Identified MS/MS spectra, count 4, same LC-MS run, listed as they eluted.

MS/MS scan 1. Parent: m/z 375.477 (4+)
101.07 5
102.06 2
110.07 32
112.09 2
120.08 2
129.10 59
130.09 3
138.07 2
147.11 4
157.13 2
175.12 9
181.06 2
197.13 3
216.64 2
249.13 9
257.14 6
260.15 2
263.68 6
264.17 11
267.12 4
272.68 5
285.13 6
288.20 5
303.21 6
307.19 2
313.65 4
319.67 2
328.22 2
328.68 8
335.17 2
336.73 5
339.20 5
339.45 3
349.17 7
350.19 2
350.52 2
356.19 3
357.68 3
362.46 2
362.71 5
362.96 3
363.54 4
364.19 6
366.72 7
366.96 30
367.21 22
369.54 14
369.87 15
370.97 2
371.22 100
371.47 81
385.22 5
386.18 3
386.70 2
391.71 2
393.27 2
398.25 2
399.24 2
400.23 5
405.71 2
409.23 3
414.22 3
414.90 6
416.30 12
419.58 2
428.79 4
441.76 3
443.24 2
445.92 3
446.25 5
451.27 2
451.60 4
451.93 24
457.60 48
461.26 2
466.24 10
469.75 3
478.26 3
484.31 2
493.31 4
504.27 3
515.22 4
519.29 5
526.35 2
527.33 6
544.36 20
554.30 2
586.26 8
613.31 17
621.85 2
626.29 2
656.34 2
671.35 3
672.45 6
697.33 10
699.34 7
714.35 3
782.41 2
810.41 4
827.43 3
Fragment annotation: 147.11 is y1+, 303.21 is y2+, 544.36 is y4+, 272.68 is y4++, 672.45 is y5+, 336.73 is y5++, 393.27 is y6++, 428.79 is y7++, 493.31 is y8++, 419.58 is y10+++, 457.60 is y11+++, 714.35 is b6+, 357.68 is b6++, 827.43 is b7+, 414.22 is b7++, 451.60 is b11+++, 129.10 is y1-H2O+, 130.09 is y1-NH3+, 526.35 is y4-H2O+, 527.33 is y4-NH3+, 264.17 is y4-NH3++, 328.22 is y5-NH3++, 484.31 is y8-H2O++, 249.13 is b4-NH3++, 626.29 is b5-NH3+, 313.65 is b5-NH3++, 697.33 is b6-NH3+, 349.17 is b6-NH3++, 810.41 is b7-NH3+, 405.71 is b7-NH3++, 370.97 is parent-H2O++++, 371.22 is parent-NH3++++, 515.22 is internal NRDE, 101.07 is Q immonium, 102.06 is E immonium, 112.09 is R-NH3 immonium, 371.47 is parent-NH3++++ 13C
Interpretation: KNRDEAIKQLRK (prob. 99%)

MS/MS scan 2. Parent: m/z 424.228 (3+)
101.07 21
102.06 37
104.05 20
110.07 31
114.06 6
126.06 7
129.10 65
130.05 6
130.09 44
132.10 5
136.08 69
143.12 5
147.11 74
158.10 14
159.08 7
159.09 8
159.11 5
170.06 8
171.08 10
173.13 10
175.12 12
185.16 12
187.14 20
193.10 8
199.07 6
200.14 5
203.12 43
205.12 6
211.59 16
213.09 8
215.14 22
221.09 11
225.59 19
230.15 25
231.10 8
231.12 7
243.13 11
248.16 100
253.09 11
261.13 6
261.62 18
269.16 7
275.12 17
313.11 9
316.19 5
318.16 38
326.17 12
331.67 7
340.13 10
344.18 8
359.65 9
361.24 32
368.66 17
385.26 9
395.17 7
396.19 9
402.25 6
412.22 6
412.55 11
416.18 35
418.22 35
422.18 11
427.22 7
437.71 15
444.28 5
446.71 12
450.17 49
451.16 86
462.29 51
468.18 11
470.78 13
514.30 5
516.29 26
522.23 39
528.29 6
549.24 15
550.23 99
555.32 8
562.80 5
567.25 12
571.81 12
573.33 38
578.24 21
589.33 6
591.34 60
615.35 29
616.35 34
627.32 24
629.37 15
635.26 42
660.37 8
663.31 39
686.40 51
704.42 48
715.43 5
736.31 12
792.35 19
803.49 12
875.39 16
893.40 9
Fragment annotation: 147.11 is y1+, 248.16 is y2+, 361.24 is y3+, 462.29 is y4+, 591.34 is y5+, 704.42 is y6+, 803.49 is y7+, 402.25 is y7++, 470.78 is y8++, 528.29 is y9++, 571.81 is y10++, 468.18 is b4+, 567.25 is b5+, 129.10 is y1-H2O+, 130.09 is y1-NH3+, 230.15 is y2-H2O+, 444.28 is y4-H2O+, 573.33 is y5-H2O+, 562.80 is y10-H2O++, 199.07 is b2-NH3+, 313.11 is b3-H2O+, 450.17 is b4-H2O+, 451.16 is b4-NH3+, 225.59 is b4-H2O++, 549.24 is b5-H2O+, 550.23 is b5-NH3+, 275.12 is b5-H2O++, 663.31 is b6-NH3+, 331.67 is b6-H2O++, 792.35 is b7-NH3+, 396.19 is b7-H2O++, 893.40 is b8-NH3+, 446.71 is b8-H2O++, 101.07 is a1+, 418.22 is parent-H2O+++, 187.14 is internal TL-CO, 213.09 is internal ET-H2O, 215.14 is internal TL, 231.10 is internal ET, 243.13 is internal IE, 253.09 is internal DH, 316.19 is internal TLT, 326.17 is internal IET-H2O, 340.13 is internal SDH, 344.18 is internal IET, 102.06 is E immonium, 110.07 is H immonium
Interpretation: QSDHVIETLTK (prob. 99%)

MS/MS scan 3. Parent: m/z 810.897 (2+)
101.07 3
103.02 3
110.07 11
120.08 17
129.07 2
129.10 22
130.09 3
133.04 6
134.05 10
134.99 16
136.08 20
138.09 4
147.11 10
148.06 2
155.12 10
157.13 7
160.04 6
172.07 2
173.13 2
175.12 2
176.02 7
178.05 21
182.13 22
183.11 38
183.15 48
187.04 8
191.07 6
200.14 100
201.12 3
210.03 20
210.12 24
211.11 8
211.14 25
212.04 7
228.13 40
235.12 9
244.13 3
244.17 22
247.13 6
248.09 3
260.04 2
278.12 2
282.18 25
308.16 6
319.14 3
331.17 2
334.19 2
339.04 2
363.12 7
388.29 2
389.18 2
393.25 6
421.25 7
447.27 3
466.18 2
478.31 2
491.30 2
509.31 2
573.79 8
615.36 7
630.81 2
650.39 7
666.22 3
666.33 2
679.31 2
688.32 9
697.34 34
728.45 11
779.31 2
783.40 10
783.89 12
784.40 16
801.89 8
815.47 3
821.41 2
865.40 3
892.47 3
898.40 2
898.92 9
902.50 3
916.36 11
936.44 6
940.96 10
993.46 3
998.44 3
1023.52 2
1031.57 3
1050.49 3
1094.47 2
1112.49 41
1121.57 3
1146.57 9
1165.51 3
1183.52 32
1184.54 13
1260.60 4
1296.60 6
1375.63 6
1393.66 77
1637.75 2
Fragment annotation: 134.05 is y1+, 191.07 is y2+, 248.09 is y3+, 363.12 is y4+, 666.22 is y7+, 779.31 is y8+, 916.36 is y9+, 1112.49 is y11+, 1183.52 is y12+, 1393.66 is y14+, 697.34 is y14++, 228.13 is b2+, 509.31 is b5+, 1094.47 is y11-H2O+, 1165.51 is y12-H2O+, 688.32 is y14-H2O++, 210.12 is b2-H2O+, 211.11 is b2-NH3+, 308.16 is b3-NH3+, 421.25 is b4-NH3+, 491.30 is b5-H2O+, 101.07 is a1+, 200.14 is a2+, 801.89 is parent-H2O++, 173.13 is internal LS-CO, 183.11 is internal LS-H2O, 183.15 is internal PI-CO, 201.12 is internal LS, 211.14 is internal PI, 282.18 is internal PIA, 334.19 is internal PVH, 447.27 is internal PVHL, 478.31 is internal PIAPV, 615.36 is internal PIAPVH, 110.07 is H immonium
Interpretation: QVPIAPVHLSSEDGGD (prob. 98%)

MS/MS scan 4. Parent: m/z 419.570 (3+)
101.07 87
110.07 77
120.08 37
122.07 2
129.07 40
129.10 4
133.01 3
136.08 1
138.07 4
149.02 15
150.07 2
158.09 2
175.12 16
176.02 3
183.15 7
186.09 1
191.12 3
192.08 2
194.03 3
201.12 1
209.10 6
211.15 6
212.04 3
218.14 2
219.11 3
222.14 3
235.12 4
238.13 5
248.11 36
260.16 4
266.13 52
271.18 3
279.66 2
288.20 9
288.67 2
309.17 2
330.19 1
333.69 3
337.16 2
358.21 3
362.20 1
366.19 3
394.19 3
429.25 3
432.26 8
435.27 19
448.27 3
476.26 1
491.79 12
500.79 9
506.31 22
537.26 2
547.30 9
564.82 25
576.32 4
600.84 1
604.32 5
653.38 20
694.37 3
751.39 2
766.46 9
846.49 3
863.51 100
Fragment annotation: 175.12 is y1+, 288.20 is y2+, 435.27 is y3+, 218.14 is y3++, 506.31 is y4+, 653.38 is y5+, 766.46 is y6+, 863.51 is y7+, 432.26 is y7++, 500.79 is y8++, 564.82 is y10++, 129.07 is b2+, 186.09 is b3+, 394.19 is b5+, 604.32 is b7+, 751.39 is b8+, 271.18 is y2-NH3+, 846.49 is y7-NH3+, 101.07 is a2+, 158.09 is a3+, 366.19 is a5+, 183.15 is internal PL-CO, 191.12 is internal FA-CO, 209.10 is internal AH, 211.15 is internal PL, 219.11 is internal FA, 235.12 is internal HP, 266.13 is internal GAH, 337.16 is internal AGAH, 358.21 is internal PLF, 429.25 is internal PLFA, 576.32 is internal PLFAF, 110.07 is H immonium, 120.08 is F immonium
Interpretation: GAGAHPLFAFLR (prob. 99%)

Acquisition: The sample was obtained from Homo sapiens. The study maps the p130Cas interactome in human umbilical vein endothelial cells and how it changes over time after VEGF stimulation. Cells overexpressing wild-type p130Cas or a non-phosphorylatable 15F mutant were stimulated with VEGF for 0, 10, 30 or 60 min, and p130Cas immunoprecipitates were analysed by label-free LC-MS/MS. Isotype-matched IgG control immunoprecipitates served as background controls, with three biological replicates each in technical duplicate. Conditions of this sample: strain: HUVEC; material: endothelial cell lysate immunoprecipitate; treatment: VEGF; time: 60 min; method: nanoLC-MS/MS Q Exactive, label-free DDA. Fragmentation technique: HCD.